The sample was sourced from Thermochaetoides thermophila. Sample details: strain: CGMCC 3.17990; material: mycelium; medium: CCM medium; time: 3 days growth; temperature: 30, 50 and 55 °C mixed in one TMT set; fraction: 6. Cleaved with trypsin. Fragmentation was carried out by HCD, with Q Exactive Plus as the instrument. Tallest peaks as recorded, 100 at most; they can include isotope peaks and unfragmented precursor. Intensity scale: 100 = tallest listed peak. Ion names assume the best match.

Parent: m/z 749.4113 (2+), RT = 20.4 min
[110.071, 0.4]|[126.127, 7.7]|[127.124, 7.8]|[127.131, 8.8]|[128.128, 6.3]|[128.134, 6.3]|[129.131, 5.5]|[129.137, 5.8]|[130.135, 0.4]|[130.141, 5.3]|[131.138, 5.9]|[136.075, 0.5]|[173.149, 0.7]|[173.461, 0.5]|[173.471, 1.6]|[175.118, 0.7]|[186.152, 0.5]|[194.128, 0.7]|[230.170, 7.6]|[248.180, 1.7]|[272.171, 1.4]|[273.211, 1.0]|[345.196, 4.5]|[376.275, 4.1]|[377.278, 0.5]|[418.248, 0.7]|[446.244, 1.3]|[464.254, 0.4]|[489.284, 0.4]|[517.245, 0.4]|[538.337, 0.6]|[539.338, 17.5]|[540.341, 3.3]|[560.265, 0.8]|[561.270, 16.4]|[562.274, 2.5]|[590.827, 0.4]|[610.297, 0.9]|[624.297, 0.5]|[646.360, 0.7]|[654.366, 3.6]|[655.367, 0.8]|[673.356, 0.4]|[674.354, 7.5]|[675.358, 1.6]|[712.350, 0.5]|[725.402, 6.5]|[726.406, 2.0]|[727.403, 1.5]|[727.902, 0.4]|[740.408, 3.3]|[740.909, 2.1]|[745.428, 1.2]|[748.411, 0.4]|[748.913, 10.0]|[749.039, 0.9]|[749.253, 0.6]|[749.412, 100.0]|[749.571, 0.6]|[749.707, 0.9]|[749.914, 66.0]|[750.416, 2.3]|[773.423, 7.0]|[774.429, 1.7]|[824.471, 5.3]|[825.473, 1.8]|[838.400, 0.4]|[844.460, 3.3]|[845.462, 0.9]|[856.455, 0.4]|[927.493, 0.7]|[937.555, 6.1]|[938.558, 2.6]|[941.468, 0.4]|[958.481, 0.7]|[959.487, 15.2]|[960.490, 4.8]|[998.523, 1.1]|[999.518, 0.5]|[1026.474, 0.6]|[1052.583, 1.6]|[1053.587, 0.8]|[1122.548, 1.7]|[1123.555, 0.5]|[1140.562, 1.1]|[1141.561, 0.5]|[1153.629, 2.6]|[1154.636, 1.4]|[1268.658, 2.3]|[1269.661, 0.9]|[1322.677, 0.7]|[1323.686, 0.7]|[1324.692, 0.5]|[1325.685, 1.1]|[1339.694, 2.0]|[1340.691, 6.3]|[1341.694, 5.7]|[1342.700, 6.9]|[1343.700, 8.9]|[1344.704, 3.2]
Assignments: 376.275 [y1], 539.338 [y2], 654.366 [y3], 725.402 [y4], 824.471 [y5], 937.555 [y6], 1052.583 [y7], 1153.629 [y8], 345.196 [b1], 446.244 [b2], 561.270 [b3], 674.354 [b4], 773.423 [b5], 844.460 [b6], 959.487 [b7], 1122.548 [b8], 941.468 [b7-H2O], 418.248 [a2], 646.360 [a4], 745.428 [a5], 740.408 [precursor-H2O(2+)], 749.412 [precursor(2+)], 136.075 [imm. Y], 230.170 [intact tag], 126.127 [reporter], 127.124 [reporter], 127.131 [reporter], 128.128 [reporter], 128.134 [reporter], 129.131 [reporter], 129.137 [reporter], 130.135 [reporter], 130.141 [reporter], 131.138 [reporter], 377.278 [y1+i], 540.341 [y2+i], 562.274 [b3+i], 655.367 [y3+i], 675.358 [b4+i], 726.406 [y4+i], 727.403 [y4+2i], 740.909 [precursor-H2O(2+)+i], 749.914 [precursor(2+)+i], 750.416 [precursor(2+)+2i], 774.429 [b5+i], 825.473 [y5+i], 845.462 [b6+i], 938.558 [y6+i], 960.490 [b7+i], 1053.587 [y7+i], 1123.555 [b8+i], 1154.636 [y8+i]
First choice: [TMT6plex]-DTDIVADYK[TMT6plex]
Confidence: 99%
Formula: C61[13C]8H110N12[15N]2O22
Calculated monoisotopic mass: 1496.8128 Da
Share of listed intensity explained: 84%
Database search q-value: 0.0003
From protein: Ceramide very long chain fatty acid hydroxylase (CTHT_0006950, G0RYJ8)
Organism: Chaetomium thermophilum
Observed mass: 1496.808 Da
Order not shown by the fragments: none